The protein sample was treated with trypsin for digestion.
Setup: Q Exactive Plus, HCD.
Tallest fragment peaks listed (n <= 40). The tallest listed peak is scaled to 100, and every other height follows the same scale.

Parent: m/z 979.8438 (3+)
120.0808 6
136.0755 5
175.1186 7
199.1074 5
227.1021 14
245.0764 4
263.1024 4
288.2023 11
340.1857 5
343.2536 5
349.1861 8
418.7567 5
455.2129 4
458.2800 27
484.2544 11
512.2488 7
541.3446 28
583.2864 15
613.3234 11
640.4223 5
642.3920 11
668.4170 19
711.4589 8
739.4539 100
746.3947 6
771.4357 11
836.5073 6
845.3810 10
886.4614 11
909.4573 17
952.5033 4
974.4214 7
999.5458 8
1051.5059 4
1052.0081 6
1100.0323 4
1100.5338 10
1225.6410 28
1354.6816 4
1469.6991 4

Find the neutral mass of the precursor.
From (m/z − 1.00728) × 3 we get 2936.510 Da.

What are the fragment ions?
| m/z | ion |
|---|---|
| 120.0808 | imm F |
| 136.0755 | imm Y |
| 175.1186 | y1 |
| 199.1074 | int TP |
| 227.1021 | int EP |
| 245.0764 | int DE |
| 263.1024 | int FD |
| 288.2023 | y2 |
| 340.1857 | int PEL |
| 343.2536 | b1 |
| 349.1861 | int PPPG |
| 455.2129 | int PELD |
| 458.2800 | b2 |
| 512.2488 | int PPPGY |
| 541.3446 | y5 |
| 583.2864 | int PPPGYA |
| 613.3234 | y11++ |
| 640.4223 | a4 |
| 642.3920 | y6 |
| 668.4170 | b4 |
| 711.4589 | a5 |
| 739.4539 | b5 |
| 771.4357 | y7 |
| 836.5073 | b6 |
| 886.4614 | y8 |
| 999.5458 | y9 |
| 1051.5059 | y19++ |
| 1052.0081 | y19++ isotope |
| 1100.0323 | y20++ |
| 1100.5338 | y20++ isotope |
| 1225.6410 | y11 |
| 1354.6816 | y12 |
| 1469.6991 | y13 |

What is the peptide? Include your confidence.
(tmt)-IDPIAPPPGYAFDEPELDETPGVLR
Probability correct: 0.99

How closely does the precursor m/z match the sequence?
Compared with the calculated m/z (979.8410), the error amounts to +2.9 ppm.